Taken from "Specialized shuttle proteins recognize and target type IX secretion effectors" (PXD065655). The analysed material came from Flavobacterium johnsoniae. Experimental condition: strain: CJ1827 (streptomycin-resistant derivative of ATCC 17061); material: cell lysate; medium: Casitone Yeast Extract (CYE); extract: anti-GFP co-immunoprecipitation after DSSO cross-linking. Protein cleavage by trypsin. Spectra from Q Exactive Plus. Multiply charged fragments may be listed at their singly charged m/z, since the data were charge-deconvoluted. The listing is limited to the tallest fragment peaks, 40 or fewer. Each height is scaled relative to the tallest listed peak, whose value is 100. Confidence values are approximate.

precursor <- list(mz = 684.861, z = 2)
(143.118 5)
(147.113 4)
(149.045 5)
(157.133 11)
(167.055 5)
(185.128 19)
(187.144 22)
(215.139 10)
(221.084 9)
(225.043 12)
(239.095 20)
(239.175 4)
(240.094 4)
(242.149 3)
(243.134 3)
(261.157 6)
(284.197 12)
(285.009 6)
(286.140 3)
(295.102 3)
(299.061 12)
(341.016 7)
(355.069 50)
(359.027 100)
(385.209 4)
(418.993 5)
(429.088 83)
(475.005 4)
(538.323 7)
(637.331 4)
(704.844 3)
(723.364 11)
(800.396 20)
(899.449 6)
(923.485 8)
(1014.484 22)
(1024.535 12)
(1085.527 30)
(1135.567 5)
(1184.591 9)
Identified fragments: y1 = 147.113; y5 = 637.331; y6 = 800.396; y7 = 899.449; y8 = 1014.484; y9 = 1085.527; y10 = 1184.591; b2 = 185.128; b3 = 284.197; a2 = 157.133; int(AVA) = 242.149; int(VAD) = 286.140; int(VADV) = 385.209
Peptide matches:
1. LAVADVYNQTFK	99%
Modified residues: none
Monoisotopic mass: 1367.7085 Da
Matched intensity: 26%
Cleavages seen: 7 of 11
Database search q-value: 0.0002
Order taken from the database: L1-A2, N8-F11